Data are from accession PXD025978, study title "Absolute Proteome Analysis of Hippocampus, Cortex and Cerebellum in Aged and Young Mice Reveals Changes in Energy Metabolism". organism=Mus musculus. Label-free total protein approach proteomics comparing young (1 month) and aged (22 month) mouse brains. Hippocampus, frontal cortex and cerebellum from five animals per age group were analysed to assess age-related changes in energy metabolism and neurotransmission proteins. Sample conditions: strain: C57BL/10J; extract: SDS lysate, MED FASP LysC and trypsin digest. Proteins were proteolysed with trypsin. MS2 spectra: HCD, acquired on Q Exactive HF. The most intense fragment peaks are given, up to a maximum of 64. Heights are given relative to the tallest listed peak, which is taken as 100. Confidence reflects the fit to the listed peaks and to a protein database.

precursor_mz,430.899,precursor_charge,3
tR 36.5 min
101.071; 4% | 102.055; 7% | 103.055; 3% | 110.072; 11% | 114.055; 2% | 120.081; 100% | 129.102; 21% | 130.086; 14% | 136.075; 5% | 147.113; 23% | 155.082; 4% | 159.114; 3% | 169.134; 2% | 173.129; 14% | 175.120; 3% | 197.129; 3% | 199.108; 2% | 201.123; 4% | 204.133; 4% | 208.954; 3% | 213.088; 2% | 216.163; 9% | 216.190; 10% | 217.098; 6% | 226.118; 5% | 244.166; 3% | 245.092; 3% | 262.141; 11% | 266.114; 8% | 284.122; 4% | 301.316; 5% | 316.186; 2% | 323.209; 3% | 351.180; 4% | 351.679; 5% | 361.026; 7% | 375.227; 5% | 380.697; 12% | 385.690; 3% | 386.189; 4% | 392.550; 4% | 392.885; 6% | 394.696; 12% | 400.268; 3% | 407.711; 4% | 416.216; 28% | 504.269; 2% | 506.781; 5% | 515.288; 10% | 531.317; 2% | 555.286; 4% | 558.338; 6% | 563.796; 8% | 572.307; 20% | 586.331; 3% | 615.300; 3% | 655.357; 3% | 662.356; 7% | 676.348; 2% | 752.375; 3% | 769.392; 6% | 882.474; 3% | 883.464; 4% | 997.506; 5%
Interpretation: FNQRLQELDK
How sure: confident
Competing matches: nothing close
PTMs: none | Formula: C56H91N17O18 | Share of listed intensity explained: 47% | Bond coverage: 6 of 9 | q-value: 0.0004 | Protein match: Glutamate carboxypeptidase 2 (Folh1, O35409) | Position in protein: 648-657 | Organism: Mus musculus
Peak identities: {"147.113": "y1", "262.141": "y2", "375.227": "y3", "504.269": "y4", "515.288": "y8++", "572.307": "y9++", "129.102": "y1-H2O", "130.086": "y1-NH3", "615.300": "y5-NH3", "506.781": "y8-NH3++", "245.092": "b2-NH3", "563.796": "b9-H2O++", "101.071": "imm(Q)", "102.055": "imm(E)", "120.081": "imm(F)"}